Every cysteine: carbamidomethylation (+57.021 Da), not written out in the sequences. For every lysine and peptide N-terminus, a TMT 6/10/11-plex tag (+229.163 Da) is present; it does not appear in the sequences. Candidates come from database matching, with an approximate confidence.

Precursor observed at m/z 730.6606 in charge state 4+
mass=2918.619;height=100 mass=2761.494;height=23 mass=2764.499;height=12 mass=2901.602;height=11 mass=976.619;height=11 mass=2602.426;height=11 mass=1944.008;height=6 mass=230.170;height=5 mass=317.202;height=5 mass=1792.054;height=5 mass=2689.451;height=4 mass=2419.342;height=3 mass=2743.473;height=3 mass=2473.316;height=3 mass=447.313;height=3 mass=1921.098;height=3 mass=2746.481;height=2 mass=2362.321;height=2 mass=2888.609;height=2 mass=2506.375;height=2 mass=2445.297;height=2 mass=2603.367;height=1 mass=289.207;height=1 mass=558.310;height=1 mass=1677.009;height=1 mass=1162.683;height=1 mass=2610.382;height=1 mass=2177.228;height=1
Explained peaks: 447.313 [y2], 976.619 [y5], 1162.683 [y7], 1792.054 [y11], 1921.098 [y12], 2362.321 [y17], 2419.342 [y18], 2506.375 [y19], 317.202 [b1], 558.310 [b4], 1944.008 [b16], 2473.316 [b19], 289.207 [a1], 230.170 [intact tag]
First choice: SPSGPSGSLENGTKADGKDAK (0.90)
Calculated mass: 2918.6121 Da | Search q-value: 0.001 | Source protein: Tripartite motif-containing protein 29 (TRIM29, Q14134) | Position in protein: 21-41 | Neutral mass: 2918.613 Da

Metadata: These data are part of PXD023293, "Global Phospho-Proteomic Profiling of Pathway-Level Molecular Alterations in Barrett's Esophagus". The sample was obtained from Homo sapiens. The sample: material: esophageal biopsy; multiplexed: Barrett's esophagus, paired adjacent normal and non-Barrett's control biopsies. Proteins were subjected to digestion with trypsin. Note that the instrument was Q Exactive HF-X. Fragments with a clear isotope pattern were recalculated as singly charged ions.